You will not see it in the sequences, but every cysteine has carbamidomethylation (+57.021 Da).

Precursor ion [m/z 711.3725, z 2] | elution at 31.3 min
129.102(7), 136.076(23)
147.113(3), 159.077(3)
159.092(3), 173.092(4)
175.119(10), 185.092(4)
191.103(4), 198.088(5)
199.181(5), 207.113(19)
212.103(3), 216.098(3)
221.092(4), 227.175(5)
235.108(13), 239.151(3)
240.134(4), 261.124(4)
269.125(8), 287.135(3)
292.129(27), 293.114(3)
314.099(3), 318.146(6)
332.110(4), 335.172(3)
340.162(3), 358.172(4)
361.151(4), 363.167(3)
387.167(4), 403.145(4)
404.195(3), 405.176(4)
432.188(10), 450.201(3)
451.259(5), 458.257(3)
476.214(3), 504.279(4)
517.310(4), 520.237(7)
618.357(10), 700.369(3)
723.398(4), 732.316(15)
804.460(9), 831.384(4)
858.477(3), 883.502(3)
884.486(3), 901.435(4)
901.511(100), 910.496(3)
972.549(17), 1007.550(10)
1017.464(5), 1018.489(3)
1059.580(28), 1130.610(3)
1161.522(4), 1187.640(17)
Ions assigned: y1 +R (175.119), y5 (517.310), y6 +T (618.357), y8 +SV (804.460), y9 +P (901.511), y9++ (451.259), y10 +A (972.549), y11 +S (1059.580), y12 +A (1130.610), y13 +G (1187.640), b2 +AY (235.108), b3 +G (292.129), b4 +A (363.167), b5 +S (450.201), y9-H2O (883.502), y9-NH3 (884.486), b5-H2O (432.188), a2 (207.113), a4 (335.172), int. AS (159.077), int. PS (185.092), int. GAS-H2O (198.088), int. GAS (216.098), int. YG (221.092), int. GASA (287.135), imm(Y) (136.076)
Peptide candidates:
* AYGASAPSVTSAALR [99%]
Modified residues: none | Formula: C61H100N18O21 | Calculated mass: 1420.7310 Da | Precursor error: -0.4 ppm | Share of listed intensity explained: 66% | Protein: Aflatoxin B1 aldehyde reductase member 2 (AKR7A2, O43488) | Residues: 283-297 | Neutral mass: 1420.730 Da | Residues whose order the peaks leave open: A1-Y2, S8-V9, S11-L14

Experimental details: Sample species: Homo sapiens. Conditions of this sample: clinical group: histologically normal; time: adult; material: monocytes; extract: basic reversed-phase peptide fractionation; method: basic reversed-phase fractionation, LTQ Orbitrap Elite; fraction: 07. Precursors were fragmented using HCD.